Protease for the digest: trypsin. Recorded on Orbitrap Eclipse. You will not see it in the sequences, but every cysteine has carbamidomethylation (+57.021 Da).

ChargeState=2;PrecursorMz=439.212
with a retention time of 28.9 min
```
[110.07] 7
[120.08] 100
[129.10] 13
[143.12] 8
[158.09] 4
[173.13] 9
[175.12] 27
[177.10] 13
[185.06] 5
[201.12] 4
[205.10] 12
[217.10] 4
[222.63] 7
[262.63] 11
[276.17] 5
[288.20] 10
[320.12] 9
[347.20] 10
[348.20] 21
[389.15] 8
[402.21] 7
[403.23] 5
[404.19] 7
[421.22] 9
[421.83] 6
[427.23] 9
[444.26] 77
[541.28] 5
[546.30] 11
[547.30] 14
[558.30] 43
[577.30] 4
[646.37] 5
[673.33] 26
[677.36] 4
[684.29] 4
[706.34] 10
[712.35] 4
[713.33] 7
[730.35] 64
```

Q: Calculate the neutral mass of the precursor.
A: The neutral mass is 876.409 Da, from (m/z − 1.00728) × 2.

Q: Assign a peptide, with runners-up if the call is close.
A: FGDNPATR
Confidence in the match: very high

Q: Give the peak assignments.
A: 120.08 imm F, 158.09 y1-NH3, 175.12 y1, 177.10 a2, 205.10 b2, 222.63 y4++, 276.17 y2, 320.12 b3, 347.20 y3, 427.23 y4-NH3, 444.26 y4, 541.28 y5-NH3, 558.30 y5, 673.33 y6, 713.33 y7-NH3, 730.35 y7

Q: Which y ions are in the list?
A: y1, y2, y3, y4, y5, y6 and y7.

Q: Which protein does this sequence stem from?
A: Uncharacterized protein Rv0250c (Rv0250c, O53672), residues 28 to 35.

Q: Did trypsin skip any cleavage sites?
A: No site was missed.

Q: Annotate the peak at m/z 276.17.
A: Ion: y2. m/z: 276.17. Corresponds to the last 2 residues (TR), charge 1+.